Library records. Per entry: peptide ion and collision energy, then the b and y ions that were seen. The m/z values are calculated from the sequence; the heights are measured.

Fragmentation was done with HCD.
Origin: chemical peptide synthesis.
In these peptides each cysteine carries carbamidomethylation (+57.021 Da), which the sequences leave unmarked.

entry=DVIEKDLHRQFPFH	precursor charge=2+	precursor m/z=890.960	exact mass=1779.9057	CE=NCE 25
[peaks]
156.077, 0.39 <y1> | 215.103, 0.13 <b2> | 303.145, 0.06 <y2> | 328.187, 0.11 <b3> | 400.198, 0.84 <y3> | 457.229, 0.07 <b4> | 547.266, 0.11 <y4> | 585.324, 0.04 <b5> | 662.849, 0.28 <y10(2+)> | 675.325, 0.06 <y5> |
691.365, 0.14 <b11(2+)> | 700.351, 0.25 <b6> | 727.370, 0.22 <y11(2+)> | 739.891, 0.16 <b12(2+)> | 783.912, 0.29 <y12(2+)> | 813.435, 1.00 <b7> | 831.426, 0.22 <y6> | 833.447, 0.35 <y13(2+)> | 950.494, 0.14 <b8> | 968.485, 0.23 <y7> |
1081.569, 0.21 <y8> | 1106.595, 0.10 <b9> | 1196.596, 0.22 <y9> | 1234.654, 0.11 <b10> | 1324.691, 0.10 <y10> | 1381.722, 0.57 <b11> | 1453.734, 0.07 <y11> | 1625.844, 0.13 <b13>

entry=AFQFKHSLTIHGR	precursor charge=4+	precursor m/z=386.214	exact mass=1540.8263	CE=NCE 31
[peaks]
175.119, 0.53 <y1> | 185.103, 0.31 <y3(2+)> | 219.113, 0.13 <b2> | 232.140, 0.44 <y2> | 241.645, 0.09 <y4(2+)> | 292.169, 0.13 <y5(2+)> | 307.507, 0.09 <y8(3+)> | 347.171, 0.04 <b3> | 354.191, 0.03 <b9(3+)> | 369.199, 1.00 <y3> |
380.200, 0.03 <b6(2+)> | 392.227, 0.13 <y7(2+)> | 399.228, 0.10 <y10(3+)> | 441.914, 0.04 <y11(3+)> | 460.757, 0.47 <y8(2+)> | 482.283, 0.52 <y4> | 490.937, 0.04 <y12(3+)> | 524.804, 0.07 <y9(2+)> | 530.782, 0.06 <b9(2+)> | 583.331, 0.77 <y5> |
598.338, 0.13 <y10(2+)> | 696.415, 0.24 <y6> | 783.447, 0.40 <y7> | 920.506, 0.16 <y8>

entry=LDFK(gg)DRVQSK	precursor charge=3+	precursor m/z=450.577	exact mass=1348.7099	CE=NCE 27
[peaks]
147.113, 0.02 <y1> | 229.118, 0.10 <b2> | 234.145, 0.06 <y2> | 362.203, 0.01 <y3> | 366.704, 0.03 <y6(2+)> | 487.773, 0.11 <y7(2+)> | 561.307, 0.68 <y8(2+)> | 617.373, 0.03 <y5> | 618.325, 0.12 <b4> | 618.820, 1.00 <y9(2+)> |
732.400, 0.04 <y6>

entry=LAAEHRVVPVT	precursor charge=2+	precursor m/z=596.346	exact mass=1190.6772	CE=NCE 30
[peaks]
120.066, 0.09 <y1> | 185.128, 0.20 <b2> | 256.166, 0.07 <b3> | 316.187, 0.74 <y3> | 339.688, 0.09 <b6(2+)> | 385.208, 0.03 <b4> | 389.222, 0.16 <b7(2+)> | 404.245, 0.02 <y7(2+)> | 415.255, 0.05 <y4> | 438.756, 0.72 <b8(2+)> |
468.767, 0.01 <y8(2+)> | 487.283, 0.43 <b9(2+)> | 504.285, 0.11 <y9(2+)> | 522.267, 0.03 <b5> | 536.817, 0.44 <b10(2+)> | 539.804, 0.12 <y10(2+)> | 670.425, 0.06 <y6> | 678.368, 0.05 <b6> | 777.437, 0.10 <b7> | 807.484, 0.16 <y7> |
876.505, 1.00 <b8> | 936.526, 0.11 <y8> | 1007.563, 0.18 <y9> | 1072.626, 0.06 <b10> | 1078.600, 0.03 <y10>

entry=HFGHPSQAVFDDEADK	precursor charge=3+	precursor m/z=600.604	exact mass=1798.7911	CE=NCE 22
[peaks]
332.154, 0.40 <b6(2+)> | 396.183, 0.40 <b7(2+)> | 431.701, 0.90 <b8(2+)> | 481.236, 0.90 <b9(2+)> | 554.770, 0.20 <b10(2+)> | 577.246, 0.20 <y5> | 612.283, 0.10 <b11(2+)> | 661.299, 1.00 <y12(2+)> | 669.797, 0.20 <b12(2+)> | 692.273, 0.20 <y6> |
758.339, 0.10 <y14(2+)> | 827.350, 0.20 <b15(2+)> | 831.873, 0.20 <y15(2+)> | 839.342, 0.60 <y7> | 862.395, 0.10 <b8> | 938.410, 0.30 <y8> | 1009.447, 0.30 <y9> | 1137.506, 0.10 <y10>

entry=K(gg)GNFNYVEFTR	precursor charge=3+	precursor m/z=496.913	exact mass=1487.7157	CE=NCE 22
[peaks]
175.119, 0.04 <y1> | 276.167, 0.03 <y2> | 276.642, 0.01 <y4(2+)> | 326.177, 0.08 <y5(2+)> | 338.164, 0.07 <b5(2+)> | 407.708, 0.03 <y6(2+)> | 414.210, 0.03 <b3> | 419.696, 0.16 <b6(2+)> | 423.235, 0.22 <y3> | 469.230, 0.06 <b7(2+)> |
552.278, 1.00 <y4> | 561.278, 0.06 <b4> | 651.346, 0.37 <y5> | 675.321, 0.34 <b5> | 814.409, 0.10 <y6> | 838.384, 0.43 <b6> | 937.453, 0.03 <b7>

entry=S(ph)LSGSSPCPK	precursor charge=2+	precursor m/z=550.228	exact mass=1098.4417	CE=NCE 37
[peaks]
147.113, 0.25 <y1> | 244.166, 0.92 <y2> | 281.090, 0.12 <b2> | 368.122, 0.03 <b3> | 404.196, 0.12 <y3> | 501.249, 1.00 <y4> | 588.281, 0.31 <y5> | 675.313, 0.26 <y6> | 732.334, 0.36 <y7> | 819.367, 0.48 <y8>

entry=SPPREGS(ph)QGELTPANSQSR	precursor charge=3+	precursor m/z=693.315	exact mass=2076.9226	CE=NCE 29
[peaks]
175.119, 0.01 <y1> | 185.092, 0.08 <b2> | 380.191, 0.40 <y7(2+)> | 430.715, 0.08 <y8(2+)> | 438.246, 0.01 <b4> | 477.242, 0.03 <y4> | 488.698, 0.01 <b9(2+)> | 551.778, 0.02 <y10(2+)> | 553.219, 0.14 <b10(2+)> | 580.289, 0.02 <y11(2+)> |
591.284, 0.08 <y5> | 609.761, 0.06 <b11(2+)> | 644.318, 0.04 <y12(2+)> | 660.285, 0.06 <b12(2+)> | 662.322, 0.09 <y6> | 759.374, 1.00 <y7> | 860.422, 0.20 <y8> | 947.426, 0.06 <y17(2+)> | 973.506, 0.08 <y9> | 976.388, 0.01 <b9> |
1105.431, 0.08 <b10> | 1218.515, 0.02 <b11> | 1319.563, 0.01 <b12>